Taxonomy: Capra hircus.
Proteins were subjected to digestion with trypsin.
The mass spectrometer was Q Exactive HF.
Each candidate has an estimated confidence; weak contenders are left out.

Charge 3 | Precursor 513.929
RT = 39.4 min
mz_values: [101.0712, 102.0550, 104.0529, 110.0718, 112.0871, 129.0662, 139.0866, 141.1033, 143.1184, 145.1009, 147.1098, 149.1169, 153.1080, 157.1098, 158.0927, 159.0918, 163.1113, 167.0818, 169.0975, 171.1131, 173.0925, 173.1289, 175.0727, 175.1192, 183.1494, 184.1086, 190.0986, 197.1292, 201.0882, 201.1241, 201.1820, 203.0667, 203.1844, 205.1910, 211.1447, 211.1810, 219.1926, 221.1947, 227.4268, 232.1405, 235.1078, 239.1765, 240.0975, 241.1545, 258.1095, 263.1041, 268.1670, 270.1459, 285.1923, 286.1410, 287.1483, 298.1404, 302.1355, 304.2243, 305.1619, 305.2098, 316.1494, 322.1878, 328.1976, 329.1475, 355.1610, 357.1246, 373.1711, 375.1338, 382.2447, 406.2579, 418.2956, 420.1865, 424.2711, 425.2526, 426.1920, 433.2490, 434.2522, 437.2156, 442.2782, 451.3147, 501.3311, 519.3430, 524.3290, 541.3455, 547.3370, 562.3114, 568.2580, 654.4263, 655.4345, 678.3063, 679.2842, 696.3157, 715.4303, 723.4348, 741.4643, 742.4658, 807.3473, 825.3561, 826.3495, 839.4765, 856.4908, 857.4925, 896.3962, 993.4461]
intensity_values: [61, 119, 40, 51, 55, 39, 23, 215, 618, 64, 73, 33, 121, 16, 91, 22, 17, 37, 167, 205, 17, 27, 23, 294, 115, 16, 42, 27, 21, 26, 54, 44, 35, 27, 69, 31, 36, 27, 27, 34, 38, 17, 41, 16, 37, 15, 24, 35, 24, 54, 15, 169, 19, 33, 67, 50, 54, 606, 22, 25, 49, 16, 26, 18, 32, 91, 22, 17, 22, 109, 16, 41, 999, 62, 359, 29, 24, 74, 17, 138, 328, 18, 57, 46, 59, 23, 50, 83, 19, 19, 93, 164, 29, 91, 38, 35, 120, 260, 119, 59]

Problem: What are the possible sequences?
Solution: (itraq8)-EIPAEQMDFR
Confidence: very high, 99%
Runners-up: none close

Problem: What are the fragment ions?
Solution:
mz,ion
101.0712,immonium Q
102.0550,immonium E
104.0529,immonium M
112.0871,immonium R-NH3
157.1098,y1-H2O
158.0927,y1-NH3
175.1192,y1
298.1404,internal PAE
305.1619,y2-NH3
322.1878,y2
329.1475,internal AEQ
375.1338,internal QMD
406.2579,a1
420.1865,y3-NH3
434.2522,b1
437.2156,y3
519.3430,a2
547.3370,b2
568.2580,y4
678.3063,y5-H2O
679.2842,y5-NH3
696.3157,y5
715.4303,b4
807.3473,y6-H2O
825.3561,y6
896.3962,y7
993.4461,y8

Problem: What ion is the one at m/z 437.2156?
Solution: The peak at m/z 437.2156 belongs to y3, i.e. the last 3 residues (DFR), charge 1+.

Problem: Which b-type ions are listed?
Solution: b1, b2 and b4.

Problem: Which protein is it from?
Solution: Myosin light chain kinase, smooth muscle (MYLK, A0A452ET89), residues 869 to 878; number of other genes with the same peptide: 1.

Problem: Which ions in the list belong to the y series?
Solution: y1, y2, y3, y4, y5, y6, y7 and y8.